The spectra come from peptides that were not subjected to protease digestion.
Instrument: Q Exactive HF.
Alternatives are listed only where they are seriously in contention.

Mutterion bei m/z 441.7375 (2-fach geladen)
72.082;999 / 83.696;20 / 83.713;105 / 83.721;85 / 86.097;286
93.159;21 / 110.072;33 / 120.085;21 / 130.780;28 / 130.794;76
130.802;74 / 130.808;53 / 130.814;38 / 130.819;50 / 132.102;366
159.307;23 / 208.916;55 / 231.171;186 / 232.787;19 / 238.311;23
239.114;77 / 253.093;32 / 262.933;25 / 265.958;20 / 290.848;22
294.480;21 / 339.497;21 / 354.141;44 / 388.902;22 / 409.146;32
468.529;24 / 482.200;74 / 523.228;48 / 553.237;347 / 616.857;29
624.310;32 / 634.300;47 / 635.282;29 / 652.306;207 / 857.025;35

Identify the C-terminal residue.
L/I, that is, leucine or isoleucine.

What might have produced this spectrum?
THDQAVVL (99%)

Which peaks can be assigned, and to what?
132.102: y1
231.171: y2
239.114: b2
354.141: b3
482.200: b4
553.237: b5
652.306: b6
634.300: b6-H2O
635.282: b6-NH3
624.310: a6
253.093: internal HD
72.082: imm. V
86.097: imm. L/I
110.072: imm. H